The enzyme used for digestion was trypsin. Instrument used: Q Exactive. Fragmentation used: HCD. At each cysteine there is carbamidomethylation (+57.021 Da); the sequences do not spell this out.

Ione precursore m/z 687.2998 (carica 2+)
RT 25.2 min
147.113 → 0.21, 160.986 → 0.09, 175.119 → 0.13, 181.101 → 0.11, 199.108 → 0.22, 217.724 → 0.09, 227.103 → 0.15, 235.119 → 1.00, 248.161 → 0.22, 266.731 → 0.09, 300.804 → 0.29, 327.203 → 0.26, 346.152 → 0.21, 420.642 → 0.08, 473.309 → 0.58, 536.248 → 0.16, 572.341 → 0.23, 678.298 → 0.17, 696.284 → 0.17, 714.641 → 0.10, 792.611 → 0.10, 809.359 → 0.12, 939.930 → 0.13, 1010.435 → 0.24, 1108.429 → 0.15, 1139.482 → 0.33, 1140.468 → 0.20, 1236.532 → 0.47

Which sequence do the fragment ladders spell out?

With m/z 687.2998 and charge 2+, the precursor has a neutral mass of 1372.585 Da.

y ladder, starting at 19.018 for water plus a proton, read from the C-terminus:
y1 147.113: +128.095 = K
y2 248.161: +101.048 = T
y4 536.248: +288.087 = a gap, perhaps C(+57.02) + Q
y5 696.284: +160.036 = C(+57.02)
y6 809.359: +113.075 = L/I
y8 1010.435: +201.076 = a gap, perhaps N + S
y9 1139.482: +129.047 = E
y10 1236.532: +97.050 = P
Subtract the last y ion from the whole peptide (MH+): 137.06 = H

Putting the steps together: HPE<201.076>LC<288.087>TK. This is not a full sequence. L stands for leucine or isoleucine, which have the same mass.

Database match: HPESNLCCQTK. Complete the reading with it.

Gap 201.076 -> SN (201.075)
Gap 288.087 -> C[+57.0215]Q (288.089)
Total: 1372.586 Da calculated, 1372.585 Da from the precursor.

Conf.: high, 99%
Annotated peaks: y1 (147.113) | PE-CO internal (199.108) | PE internal (227.103) | b2 (235.119) | y2 (248.161) | b3-H2O (346.152) | y4 (536.248) | prec-H2O^2 (678.298) | y5 (696.284) | y6 (809.359) | y8 (1010.435) | b9-H2O (1108.429) | y9 (1139.482) | y10 (1236.532)